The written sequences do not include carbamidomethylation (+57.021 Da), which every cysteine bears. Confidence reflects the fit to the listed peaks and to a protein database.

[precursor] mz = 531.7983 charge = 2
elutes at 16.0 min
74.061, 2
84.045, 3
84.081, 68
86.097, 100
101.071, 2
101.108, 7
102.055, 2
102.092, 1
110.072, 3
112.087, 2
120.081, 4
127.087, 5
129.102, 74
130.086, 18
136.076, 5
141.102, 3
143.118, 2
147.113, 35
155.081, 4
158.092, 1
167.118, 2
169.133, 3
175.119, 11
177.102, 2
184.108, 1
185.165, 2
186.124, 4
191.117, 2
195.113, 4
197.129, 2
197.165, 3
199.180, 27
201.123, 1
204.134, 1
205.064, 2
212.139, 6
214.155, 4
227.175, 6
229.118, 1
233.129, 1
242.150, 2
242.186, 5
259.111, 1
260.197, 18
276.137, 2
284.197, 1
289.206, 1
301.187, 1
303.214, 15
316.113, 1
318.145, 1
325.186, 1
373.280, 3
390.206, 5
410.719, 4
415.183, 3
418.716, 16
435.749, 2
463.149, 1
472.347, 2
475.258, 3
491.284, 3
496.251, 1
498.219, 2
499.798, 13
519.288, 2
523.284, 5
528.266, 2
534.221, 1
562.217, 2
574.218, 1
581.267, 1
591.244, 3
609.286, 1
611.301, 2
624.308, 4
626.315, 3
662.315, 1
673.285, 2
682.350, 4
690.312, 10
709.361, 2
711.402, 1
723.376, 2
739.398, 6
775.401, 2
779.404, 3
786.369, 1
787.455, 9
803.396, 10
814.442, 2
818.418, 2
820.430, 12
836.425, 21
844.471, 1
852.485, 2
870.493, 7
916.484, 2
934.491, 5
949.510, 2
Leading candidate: KM[Oxidation]GEEVILK, probability 99%
Modifications: oxidation on M2; Chemical formula: C46H83N11O15S; Share of listed intensity explained: 65%; Protein's organism: Acetivibrio thermocellus; Precursor neutral mass: 1061.582 Da; Order not shown by the fragments: G3-E5
Assigned peaks: 86.097 is immonium L/I, 129.102 is y(1)-H2O, 84.081 is immonium K-NH3, 147.113 is y(1), 130.086 is y(1)-NH3, 260.197 is y(2), 499.798 is prec-CH4SO^2, 690.312 is b(6), 803.396 is b(7), 787.455 is y(7), 870.493 is y(8)-CH4SO, 101.108 is a(1), 212.139 is b(2)-CH4SO, 739.398 is b(7)-CH4SO, 934.491 is y(8), 523.284 is prec-NH3^2, 242.186 is y(2)-H2O, 591.244 is b(5), 415.183 is int GEEV, 373.280 is y(3), 626.315 is b(6)-CH4SO, 84.045 is immonium E-H2O, 102.055 is immonium E, 775.401 is a(7), 852.485 is b(8)-CH4SO, 276.137 is b(2), 916.484 is b(8), 472.347 is y(4), 673.285 is b(6)-NH3, 662.315 is a(6), 316.113 is int GEE, 574.218 is b(5)-NH3, 259.111 is b(2)-NH3, 463.149 is int M[Oxidation]GEE, 786.369 is b(7)-NH3

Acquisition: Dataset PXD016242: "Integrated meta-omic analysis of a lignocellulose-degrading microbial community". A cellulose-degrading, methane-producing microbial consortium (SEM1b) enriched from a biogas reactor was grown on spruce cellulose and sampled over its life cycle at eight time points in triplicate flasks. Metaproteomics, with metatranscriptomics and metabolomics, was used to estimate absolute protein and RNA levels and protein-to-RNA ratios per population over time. Proteolysis: trypsin. Spectra from Q Exactive, fragmentation method HCD.